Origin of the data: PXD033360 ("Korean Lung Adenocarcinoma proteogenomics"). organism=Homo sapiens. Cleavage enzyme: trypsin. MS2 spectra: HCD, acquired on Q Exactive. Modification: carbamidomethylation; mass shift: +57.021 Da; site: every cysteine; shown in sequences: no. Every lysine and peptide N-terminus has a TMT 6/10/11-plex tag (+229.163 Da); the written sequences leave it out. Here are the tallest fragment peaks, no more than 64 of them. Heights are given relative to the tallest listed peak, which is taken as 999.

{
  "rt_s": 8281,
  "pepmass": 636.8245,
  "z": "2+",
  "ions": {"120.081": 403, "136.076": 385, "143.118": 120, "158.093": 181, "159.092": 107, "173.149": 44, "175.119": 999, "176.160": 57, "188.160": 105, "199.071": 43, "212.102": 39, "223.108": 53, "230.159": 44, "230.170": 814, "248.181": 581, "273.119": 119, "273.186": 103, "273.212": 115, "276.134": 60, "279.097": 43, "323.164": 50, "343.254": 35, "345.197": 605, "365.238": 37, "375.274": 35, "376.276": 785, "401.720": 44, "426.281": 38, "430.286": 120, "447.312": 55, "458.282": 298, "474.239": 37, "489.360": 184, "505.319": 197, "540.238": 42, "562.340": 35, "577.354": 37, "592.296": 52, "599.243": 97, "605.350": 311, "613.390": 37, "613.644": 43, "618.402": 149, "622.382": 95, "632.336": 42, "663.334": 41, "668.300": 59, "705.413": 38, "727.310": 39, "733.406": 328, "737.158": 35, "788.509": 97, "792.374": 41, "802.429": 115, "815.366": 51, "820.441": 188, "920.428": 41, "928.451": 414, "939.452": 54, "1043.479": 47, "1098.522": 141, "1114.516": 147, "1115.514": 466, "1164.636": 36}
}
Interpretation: DIFQSYDR, probability 99%
PTMs: only the fixed ones
Molecular formula: C54[13C]4H86N13[15N]O18
Calculated mass: 1271.6349 Da
Error: -0.4 ppm
Backbone bonds with an ion: 6 of 7
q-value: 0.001
Observed mass: 1271.634 Da
Order not shown by the fragments: Y6-D7
Assigned peaks: [(120.081, "immonium F"), (136.076, "immonium Y"), (158.093, "y1-NH3"), (175.119, "y1"), (230.170, "tag ion"), (273.119, "y2-NH3"), (276.134, "int(FQ)"), (279.097, "int(YD)"), (345.197, "b1"), (430.286, "a2"), (458.282, "b2"), (540.238, "y4"), (577.354, "a3"), (605.350, "b3"), (668.300, "y5"), (705.413, "a4"), (733.406, "b4"), (802.429, "b5-H2O"), (815.366, "y6"), (820.441, "b5"), (928.451, "y7"), (1098.522, "b7")]